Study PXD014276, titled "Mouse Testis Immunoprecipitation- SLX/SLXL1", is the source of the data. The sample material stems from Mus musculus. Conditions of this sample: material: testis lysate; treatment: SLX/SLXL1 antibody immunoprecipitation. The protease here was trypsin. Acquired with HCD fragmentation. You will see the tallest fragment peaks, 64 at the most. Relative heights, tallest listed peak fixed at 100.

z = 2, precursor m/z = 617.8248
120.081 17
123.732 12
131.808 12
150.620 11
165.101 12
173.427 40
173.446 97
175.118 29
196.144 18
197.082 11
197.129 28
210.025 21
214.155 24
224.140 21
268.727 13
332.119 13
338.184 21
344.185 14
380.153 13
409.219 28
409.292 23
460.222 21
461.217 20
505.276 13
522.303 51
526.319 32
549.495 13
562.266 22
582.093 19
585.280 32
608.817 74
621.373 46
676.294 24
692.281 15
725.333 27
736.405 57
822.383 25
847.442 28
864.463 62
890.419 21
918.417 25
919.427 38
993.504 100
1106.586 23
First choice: QLEQDVLAYR (0.99)
Modifications: none | Elemental formula: C54H87N15O18 | Cleavages seen: 9 of 9 | Source protein: CDK5 regulatory subunit-associated protein 2 (Cdk5rap2, Q8K389) | Species: Mus musculus | Residues the ladder does not order: none
Interpreted peaks:
120.081 17 ?
123.732 12 ?
131.808 12 ?
150.620 11 ?
165.101 12 ?
173.427 40 ?
173.446 97 ?
175.118 29 y1
196.144 18 ?
197.082 11 ?
197.129 28 ?
210.025 21 ?
214.155 24 a2
224.140 21 b2-H2O
268.727 13 ?
332.119 13 ?
338.184 21 y2
344.185 14 ?
380.153 13 ?
409.219 28 y3
409.292 23 ?
460.222 21 ?
461.217 20 ?
505.276 13 y4-NH3
522.303 51 y4
526.319 32 ?
549.495 13 ?
562.266 22 ?
582.093 19 ?
585.280 32 ?
608.817 74 p-H2O^2
621.373 46 y5
676.294 24 ?
692.281 15 ?
725.333 27 ?
736.405 57 y6
822.383 25 ?
847.442 28 y7-NH3
864.463 62 y7
890.419 21 ?
918.417 25 ?
919.427 38 ?
993.504 100 y8
1106.586 23 y9